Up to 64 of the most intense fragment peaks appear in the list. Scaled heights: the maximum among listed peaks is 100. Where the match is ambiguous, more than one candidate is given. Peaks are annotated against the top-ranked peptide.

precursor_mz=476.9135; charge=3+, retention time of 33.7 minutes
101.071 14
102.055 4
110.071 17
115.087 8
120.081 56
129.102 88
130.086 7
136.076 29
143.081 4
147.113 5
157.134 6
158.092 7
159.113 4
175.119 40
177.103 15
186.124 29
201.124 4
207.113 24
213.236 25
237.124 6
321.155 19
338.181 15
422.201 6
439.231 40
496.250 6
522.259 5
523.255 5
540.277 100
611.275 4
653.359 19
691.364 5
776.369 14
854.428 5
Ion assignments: y1 +R = 175.12, y2 +Y = 338.18, y3 +T = 439.23, y4 +T = 540.28, y5 +L = 653.36, b2 +GK = 186.12, b7 = 776.37, y1-NH3 = 158.09, y2-NH3 = 321.16, y3-NH3 = 422.20, y4-H2O = 522.26, y4-NH3 = 523.26, y8-H2O^2 = 496.25, imm(Q) = 101.07, imm(F) = 120.08, imm(Y) = 136.08
Putative peptide: GKSFQNNLTTYR
Probability: 99%
Other contenders: none
Mass error: +2.1 ppm | Share of listed intensity explained: 63% | Bond coverage: 6 of 11 | From protein: ATP-dependent 6-phosphofructokinase (DPMN_022614, A0A9D4NMT4) | Location: 391-402 | Taxon: Dreissena polymorpha

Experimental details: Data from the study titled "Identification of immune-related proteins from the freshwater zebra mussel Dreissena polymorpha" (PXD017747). The sample originates from Dreissena polymorpha. Cleaved with trypsin. Instrument for these spectra: Q Exactive HF.